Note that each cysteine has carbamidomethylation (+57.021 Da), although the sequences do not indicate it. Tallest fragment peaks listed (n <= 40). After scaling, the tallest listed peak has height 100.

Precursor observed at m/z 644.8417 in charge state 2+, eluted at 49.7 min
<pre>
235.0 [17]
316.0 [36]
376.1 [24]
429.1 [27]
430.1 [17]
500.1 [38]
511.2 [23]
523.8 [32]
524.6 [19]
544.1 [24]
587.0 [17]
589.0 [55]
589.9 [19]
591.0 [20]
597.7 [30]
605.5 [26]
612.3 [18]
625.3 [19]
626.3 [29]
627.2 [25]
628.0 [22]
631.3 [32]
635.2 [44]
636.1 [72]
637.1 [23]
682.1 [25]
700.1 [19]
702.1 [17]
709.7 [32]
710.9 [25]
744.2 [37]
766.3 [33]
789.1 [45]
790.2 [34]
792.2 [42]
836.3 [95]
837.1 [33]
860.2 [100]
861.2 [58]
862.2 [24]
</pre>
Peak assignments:
- y3, 376.1
- y5, 589.0
- y6, 702.1
- y7, 789.1
- y8, 860.2
- y10^2, 544.1
- b3, 316.0
- b4, 429.1
- b5, 500.1
- b7, 700.1
- y5 isotope, 589.9
- y8 isotope, 861.2
Peptide candidates:
1. SDLIASLNVNDK	0.99
Modifications: none | Molecular formula: C54H93N15O21 | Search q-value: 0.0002 | Precursor neutral mass: 1287.669 Da

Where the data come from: Proteins were cut into peptides with trypsin. For these spectra the fragmentation method was CID. Expect fragment mass errors of up to 0.5 m/z.